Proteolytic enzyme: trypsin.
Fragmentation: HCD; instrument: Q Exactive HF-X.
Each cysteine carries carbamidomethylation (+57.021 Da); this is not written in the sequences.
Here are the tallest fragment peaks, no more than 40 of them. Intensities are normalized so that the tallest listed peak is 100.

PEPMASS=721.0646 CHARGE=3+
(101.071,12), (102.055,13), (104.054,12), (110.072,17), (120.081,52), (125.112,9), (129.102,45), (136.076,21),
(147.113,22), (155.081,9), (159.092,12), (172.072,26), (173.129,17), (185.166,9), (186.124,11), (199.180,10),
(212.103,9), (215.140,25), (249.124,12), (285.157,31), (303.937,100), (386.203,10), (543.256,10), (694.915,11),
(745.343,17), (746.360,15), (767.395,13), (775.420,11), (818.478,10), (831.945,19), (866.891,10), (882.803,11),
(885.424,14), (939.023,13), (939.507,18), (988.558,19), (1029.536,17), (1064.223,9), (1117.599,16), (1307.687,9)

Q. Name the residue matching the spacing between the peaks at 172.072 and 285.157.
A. The spacing of 113.085 matches leucine or isoleucine (L/I), whose residue mass is 113.084.

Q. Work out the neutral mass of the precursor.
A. The calculation (m/z − 1.00728) × 3 returns 2160.172 Da.

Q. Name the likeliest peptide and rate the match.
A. NGLTLIELW[+3.9949]EGLTVDDIKK
Match probability: 90%

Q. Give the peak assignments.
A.
129.102 → y1-H2O
285.157 → b3
172.072 → b2
147.113 → y1
988.558 → y9
831.945 → y14++
1117.599 → y10
102.055 → Imm-E
939.023 → y16++
159.092 → Imm-W
775.420 → y13++
818.478 → y7
386.203 → b4
1307.687 → y11

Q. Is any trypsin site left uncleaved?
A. Yes; the enzyme missed 1, after K18.

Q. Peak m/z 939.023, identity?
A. m/z 939.023 = y16++; the last 16 residues (TLIELWEGLTVDDIKK), charge 2+.

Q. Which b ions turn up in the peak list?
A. b2, b3 and b4.

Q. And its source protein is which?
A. Succinyl-CoA:3-ketoacid coenzyme A transferase 1, mitochondrial (Oxct1, Q9D0K2), residues 482 to 500.